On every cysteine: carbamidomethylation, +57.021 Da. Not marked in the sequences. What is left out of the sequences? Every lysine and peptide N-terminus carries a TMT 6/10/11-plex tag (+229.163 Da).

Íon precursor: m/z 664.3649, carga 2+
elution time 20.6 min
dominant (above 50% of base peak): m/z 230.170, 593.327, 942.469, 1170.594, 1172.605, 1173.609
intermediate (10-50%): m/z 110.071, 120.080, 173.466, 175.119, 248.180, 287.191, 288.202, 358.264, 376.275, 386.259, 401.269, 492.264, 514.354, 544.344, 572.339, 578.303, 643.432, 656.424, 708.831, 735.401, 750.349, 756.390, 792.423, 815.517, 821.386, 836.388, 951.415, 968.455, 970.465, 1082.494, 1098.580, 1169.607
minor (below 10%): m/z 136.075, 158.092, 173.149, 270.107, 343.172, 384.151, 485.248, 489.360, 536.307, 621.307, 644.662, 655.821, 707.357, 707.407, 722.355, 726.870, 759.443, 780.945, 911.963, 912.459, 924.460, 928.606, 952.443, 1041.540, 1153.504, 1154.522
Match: GVWYGCK (99%)
Modifications: only the fixed ones
Chemical formula: C56[13C]8H96N12[15N]2O14S
Calculated mass: 1326.7160 Da
Precursor mass error: -0.6 ppm
Bonds covered: 6 of 6
From protein: Putative short-chain protein (CTHT_0010790, G0S0P8)
Location: 125-131
Observed mass: 1326.715 Da
Ion assignments: imm(Y) (136.075) | whole tag (230.170) | b1 (287.191) | a2 (358.264) | y1 (376.275) | b2 (386.259) | y2 (536.307) | a3 (544.344) | b3 (572.339) | y3 (593.327) | a4 (707.407) | b4 (735.401) | y4 (756.390) | b5 (792.423) | y5 (942.469) | y6 (1041.540)

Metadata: Sample source (organism): Thermochaetoides thermophila. Conditions of this sample: strain: CGMCC 3.17990; material: mycelium; medium: CCM medium; time: 3 days growth; temperature: 30, 50 and 55 °C mixed in one TMT set; fraction: 5. The enzyme used for digestion was trypsin. Precursors were fragmented using HCD; instrument: Q Exactive Plus.